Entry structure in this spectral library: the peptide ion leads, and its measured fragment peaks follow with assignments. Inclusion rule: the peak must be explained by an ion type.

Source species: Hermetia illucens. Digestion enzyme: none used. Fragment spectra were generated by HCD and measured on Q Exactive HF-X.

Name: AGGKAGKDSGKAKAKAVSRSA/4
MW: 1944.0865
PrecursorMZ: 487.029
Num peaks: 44
159.076 9 y2-18
186.124 41 internal-GK
200.140 16 internal-KA
243.144 13 internal-GGK
257.162 8 internal-GKA
296.172 7 b4-18
314.182 17 b4
343.186 10 b8(2+)
359.713 12 y7(2+)
385.222 13 b5
395.235 11 y8(2+)
399.273 8 internal-KAKA
420.219 45 y4
420.921 29 y13(3+)
452.599 23 b15(3+)
455.012 10 y19(4+)
459.273 15 y9(2+)
469.268 33 y20(4+)
469.522 35 y20(4+) iso1
476.275 9 b16(3+)
479.261 7 b11(2+)
482.777 18 prec-17(4+)
483.025 10 prec-17(4+) iso1
494.798 20 y10(2+)
519.288 64 y5
520.965 14 y16(3+)
521.298 16 y16(3+) iso1
544.645 33 y17(3+)
587.349 16 y12(2+)
590.325 100 y6
606.343 21 y19(3+)
614.346 16 b14(2+)
625.357 55 y20(3+)
630.872 30 y13(2+)
667.355 9 b8-18
678.390 9 b15(2+)
685.367 13 b8
688.386 39 y14(2+)
718.422 20 y7
780.941 19 y16(2+)
789.458 29 y8
816.458 15 y17(2+)
917.549 11 y9
988.600 9 y10
Posterior probability: 99%

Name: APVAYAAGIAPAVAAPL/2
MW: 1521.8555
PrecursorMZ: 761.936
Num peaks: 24
136.076 9 Y immonium
141.102 6 a2
169.097 13 b2
169.134 5 internal-PV-28
171.113 2 internal-VA
197.128 4 internal-PV
211.144 2 y2-18
229.155 100 y2
240.135 4 internal-APA
240.172 3 a3
268.165 14 b3
282.182 3 y3-18
300.193 5 y3
306.145 3 internal-AYA
311.208 4 a4
339.203 10 b4
410.238 7 internal-PAVAA
431.229 3 internal-PVAY
502.267 6 b5
573.304 7 b6
644.341 5 b7
701.365 8 b8
814.447 12 b9
885.484 14 b10
Posterior probability: 99%

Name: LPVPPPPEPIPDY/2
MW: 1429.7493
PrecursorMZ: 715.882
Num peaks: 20
136.076 18 Y immonium
182.081 6 y1
183.149 10 a2
211.144 10 b2
297.108 18 y2
308.198 3 internal-PIP
324.156 5 internal-PPE
376.147 6 y3-18
394.161 100 y3
407.265 6 b4
421.208 7 internal-PPPE
504.318 5 b5
518.261 22 internal-PPPPE
534.293 16 internal-PPEPI
601.372 3 b6
631.347 15 internal-PPPEPI
799.474 4 a8
827.467 20 b8
1009.609 6 a10
1037.602 19 b10
Posterior probability: 99%